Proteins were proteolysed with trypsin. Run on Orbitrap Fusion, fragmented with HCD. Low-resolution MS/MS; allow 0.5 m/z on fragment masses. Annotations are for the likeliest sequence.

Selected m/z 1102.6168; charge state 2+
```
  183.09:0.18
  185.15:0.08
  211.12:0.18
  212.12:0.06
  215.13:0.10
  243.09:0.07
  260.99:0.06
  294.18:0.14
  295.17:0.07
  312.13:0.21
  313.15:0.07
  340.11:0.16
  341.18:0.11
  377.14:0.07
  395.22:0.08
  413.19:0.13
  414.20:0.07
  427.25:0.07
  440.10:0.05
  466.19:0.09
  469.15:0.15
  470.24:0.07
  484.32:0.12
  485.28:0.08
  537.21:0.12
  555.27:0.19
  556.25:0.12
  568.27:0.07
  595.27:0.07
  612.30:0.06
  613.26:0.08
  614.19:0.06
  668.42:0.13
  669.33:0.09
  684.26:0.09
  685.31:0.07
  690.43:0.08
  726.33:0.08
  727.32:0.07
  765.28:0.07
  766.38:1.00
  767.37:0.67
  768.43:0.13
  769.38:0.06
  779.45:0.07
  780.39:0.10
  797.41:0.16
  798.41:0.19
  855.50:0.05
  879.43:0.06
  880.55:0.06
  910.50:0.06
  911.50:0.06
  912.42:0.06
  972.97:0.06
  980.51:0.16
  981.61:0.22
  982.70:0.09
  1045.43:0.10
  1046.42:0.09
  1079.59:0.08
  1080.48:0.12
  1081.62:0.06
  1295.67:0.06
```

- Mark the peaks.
  469.15,y4
568.27,y5
669.33,y6
766.38,y7
879.43,y8
980.51,y9
1079.59,y10
981.61,y20++
243.09,b2
726.33,b7
797.41,b8
910.50,b9
537.21,b5-NH3
779.45,b8-H2O
780.39,b8-NH3
215.13,a2
312.13,a3
340.11,y3 or b3
470.24,y4 M+1

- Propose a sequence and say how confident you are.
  {"EIPITTAALGGTVTIPTVEGQK[Label:13C(6)15N(2)]": "99%"}